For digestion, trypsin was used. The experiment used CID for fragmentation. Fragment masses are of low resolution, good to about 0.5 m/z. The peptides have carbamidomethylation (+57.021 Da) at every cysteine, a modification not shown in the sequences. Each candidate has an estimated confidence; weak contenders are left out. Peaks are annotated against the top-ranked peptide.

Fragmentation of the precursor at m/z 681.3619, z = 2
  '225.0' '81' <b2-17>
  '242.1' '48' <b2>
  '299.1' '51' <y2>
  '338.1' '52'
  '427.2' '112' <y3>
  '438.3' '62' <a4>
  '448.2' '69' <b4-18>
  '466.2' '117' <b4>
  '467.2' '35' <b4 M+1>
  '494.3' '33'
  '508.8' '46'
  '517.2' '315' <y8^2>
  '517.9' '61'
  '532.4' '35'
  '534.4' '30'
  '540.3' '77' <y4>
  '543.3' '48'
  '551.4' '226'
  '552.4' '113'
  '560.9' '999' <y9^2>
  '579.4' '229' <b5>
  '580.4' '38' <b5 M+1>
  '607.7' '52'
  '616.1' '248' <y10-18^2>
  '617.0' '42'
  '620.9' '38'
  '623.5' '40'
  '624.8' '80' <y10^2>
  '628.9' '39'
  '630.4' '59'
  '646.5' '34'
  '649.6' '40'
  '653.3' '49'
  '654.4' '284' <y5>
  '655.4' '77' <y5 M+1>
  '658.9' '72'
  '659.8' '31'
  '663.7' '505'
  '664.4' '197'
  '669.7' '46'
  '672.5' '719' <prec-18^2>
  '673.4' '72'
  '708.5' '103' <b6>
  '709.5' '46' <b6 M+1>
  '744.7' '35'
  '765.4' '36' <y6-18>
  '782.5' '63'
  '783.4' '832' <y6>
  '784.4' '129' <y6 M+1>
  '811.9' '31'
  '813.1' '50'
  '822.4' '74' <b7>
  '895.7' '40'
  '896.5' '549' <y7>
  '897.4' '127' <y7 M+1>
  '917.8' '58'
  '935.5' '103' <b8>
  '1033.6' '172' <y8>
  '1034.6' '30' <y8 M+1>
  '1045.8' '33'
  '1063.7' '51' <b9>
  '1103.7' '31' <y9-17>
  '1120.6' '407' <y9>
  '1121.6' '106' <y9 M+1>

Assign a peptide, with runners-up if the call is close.
LQSHIENLQNR[Label:13C(6)15N(4)] (confidence 99%)

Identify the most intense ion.
It is y9^2 at m/z 560.9: the last 9 residues (SHIENLQNR), charge 2+.

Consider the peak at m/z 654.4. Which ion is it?
The signal at m/z 654.4 corresponds to y5, namely the last 5 residues (NLQNR), charge 1+.

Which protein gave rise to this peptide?
Uncharacterized protein (NWMN_1730, A0A0H3K972), residues 101 to 111.